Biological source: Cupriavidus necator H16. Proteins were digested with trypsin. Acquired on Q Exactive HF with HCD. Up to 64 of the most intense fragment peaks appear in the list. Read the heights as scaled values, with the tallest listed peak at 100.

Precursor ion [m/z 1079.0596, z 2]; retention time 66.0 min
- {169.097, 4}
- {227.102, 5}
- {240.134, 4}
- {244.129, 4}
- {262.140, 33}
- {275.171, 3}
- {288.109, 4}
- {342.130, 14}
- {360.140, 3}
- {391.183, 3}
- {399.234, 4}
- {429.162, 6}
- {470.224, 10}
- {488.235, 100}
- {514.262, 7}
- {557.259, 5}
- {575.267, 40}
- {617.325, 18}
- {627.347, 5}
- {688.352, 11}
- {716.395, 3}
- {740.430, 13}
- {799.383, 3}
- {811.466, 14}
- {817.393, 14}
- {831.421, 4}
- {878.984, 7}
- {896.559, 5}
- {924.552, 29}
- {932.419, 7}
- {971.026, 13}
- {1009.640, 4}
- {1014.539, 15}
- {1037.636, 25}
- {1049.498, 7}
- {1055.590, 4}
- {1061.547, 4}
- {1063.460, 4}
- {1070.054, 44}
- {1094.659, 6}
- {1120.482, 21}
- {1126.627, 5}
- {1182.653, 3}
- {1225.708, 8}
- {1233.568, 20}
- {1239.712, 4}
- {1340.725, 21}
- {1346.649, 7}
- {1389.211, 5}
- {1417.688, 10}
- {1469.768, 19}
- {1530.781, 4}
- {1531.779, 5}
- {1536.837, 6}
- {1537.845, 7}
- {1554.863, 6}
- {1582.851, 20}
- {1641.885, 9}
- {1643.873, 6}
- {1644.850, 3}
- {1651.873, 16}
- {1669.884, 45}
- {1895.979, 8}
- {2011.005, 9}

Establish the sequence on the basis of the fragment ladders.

Since the precursor at m/z 1079.0596 has charge 2+, its neutral mass is 2156.105 Da.

y series | from C-terminus | start H2O + H+ (19.018):
y2 262.140: +243.122 = a gap that may be D + K, or R + S (this step gives no order)
y3 391.183: +129.043 = E
y4 488.235: +97.052 = P
y5 575.267: +87.032 = S
y6 688.352: +113.085 = L/I
y7 817.393: +129.041 = E
y8 932.419: +115.026 = D
y9 1063.460: +131.041 = M
y10 1120.482: +57.022 = G
y11 1233.568: +113.086 = L/I
y12 1346.649: +113.081 = L/I
y13 1417.688: +71.039 = A
y14 1530.781: +113.093 = L/I
The gap from the last y ion to the whole peptide (MH+) is 626.33, which corresponds to an unread stretch

Beginning at a proton (1.007), read the b ions from the N-terminus:
b? 399.234: +398.227 = an unread stretch
b? 514.262: +115.028 = D
b? 627.347: +113.085 = L/I
b? 740.430: +113.083 = L/I
b? 811.466: +71.036 = A
b? 924.552: +113.086 = L/I
b? 1037.636: +113.084 = L/I
b? 1094.659: +57.023 = G
b? 1225.708: +131.049 = M
b? 1340.725: +115.017 = D
b? 1469.768: +129.043 = E
b? 1582.851: +113.083 = L/I
b? 1669.884: +87.033 = S
b? 1895.979: +226.095 = a gap that may be E + P (this step gives no order)
b? 2011.005: +115.026 = D
From: last b ion; to: whole peptide (MH+ - H2O); difference: 128.10 = K

Putting the steps together: [398.227 Da]DLLALLGMDELSPEDK. This is not a full sequence. Leu and Ile weigh the same, so both are written L.

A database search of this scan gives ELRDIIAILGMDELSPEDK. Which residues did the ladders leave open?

398.227: ELR, 398.228 by calculation
The peptide's calculated mass is 2156.103 Da.

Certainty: high
Assigned peaks: 488.235 [y4], 1669.884 [b15], 1070.054 [p-H2O++], 575.267 [y5], 262.140 [y2], 924.552 [b8], 1037.636 [b9], 1120.482 [y10], 1340.725 [b12], 1582.851 [b14], 1233.568 [y11], 1469.768 [b13], 1651.873 [b15-H2O], 1014.539 [y18++], 811.466 [b7], 342.130 [internal PED], 817.393 [y7], 740.430 [b6], 688.352 [y6], 470.224 [y4-H2O], 1417.688 [y13], 2011.005 [b18], 1641.885 [a15], 1895.979 [b17], 1225.708 [b11], 514.262 [b4], 932.419 [y8], 1346.649 [y12], 1094.659 [b10], 429.162 [internal SPED], 1554.863 [a14], 557.259 [y5-H2O], 896.559 [a8], 627.347 [b5], 1531.779 [y14 isotope], 227.102 [internal PE], 244.129 [y2-H2O], 399.234 [b3], 1530.781 [y14], 1009.640 [a9], 1063.460 [y9], 391.183 [y3], 799.383 [y7-H2O]